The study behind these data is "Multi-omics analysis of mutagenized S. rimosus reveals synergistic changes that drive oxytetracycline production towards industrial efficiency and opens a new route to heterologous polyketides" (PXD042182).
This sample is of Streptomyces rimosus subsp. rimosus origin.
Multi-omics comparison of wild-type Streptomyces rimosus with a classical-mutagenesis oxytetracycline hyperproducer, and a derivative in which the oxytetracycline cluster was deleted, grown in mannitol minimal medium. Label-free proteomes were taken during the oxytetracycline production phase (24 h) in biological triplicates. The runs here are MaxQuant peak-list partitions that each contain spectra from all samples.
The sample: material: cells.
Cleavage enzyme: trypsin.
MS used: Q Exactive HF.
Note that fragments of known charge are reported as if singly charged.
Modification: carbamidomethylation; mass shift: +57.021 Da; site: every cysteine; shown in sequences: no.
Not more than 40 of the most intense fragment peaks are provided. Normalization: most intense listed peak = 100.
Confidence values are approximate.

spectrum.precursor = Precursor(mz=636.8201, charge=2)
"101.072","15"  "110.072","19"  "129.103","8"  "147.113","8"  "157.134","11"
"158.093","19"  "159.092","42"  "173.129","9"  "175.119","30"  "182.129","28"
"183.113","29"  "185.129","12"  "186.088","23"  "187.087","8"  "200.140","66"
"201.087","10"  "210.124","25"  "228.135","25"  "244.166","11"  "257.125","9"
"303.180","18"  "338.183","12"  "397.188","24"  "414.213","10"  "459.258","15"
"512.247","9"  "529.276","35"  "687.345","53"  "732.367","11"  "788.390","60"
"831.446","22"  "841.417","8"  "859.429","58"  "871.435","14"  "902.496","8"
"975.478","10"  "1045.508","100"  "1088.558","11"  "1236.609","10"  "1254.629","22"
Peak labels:
y1	175.12
y2	303.18
y4	529.28
y6	687.35
y7	788.39
y8	859.43
y9	1045.51
b2	228.14
b3	414.21
b8	841.42
y1-17	158.09
y4-17	512.25
b2-18	210.12
b3-17	397.19
a1	101.07
a2	200.14
imm. W	159.09
Best hit: QVWATGTPEQR
Probability correct: 99%
Molecular formula: C55H85N17O18
Theoretical neutral mass: 1271.6258 Da
Error: -0.2 ppm
Bonds covered: 8 of 10
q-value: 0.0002
Neutral mass: 1271.626 Da
Order taken from the database: Q1-V2, G6-T7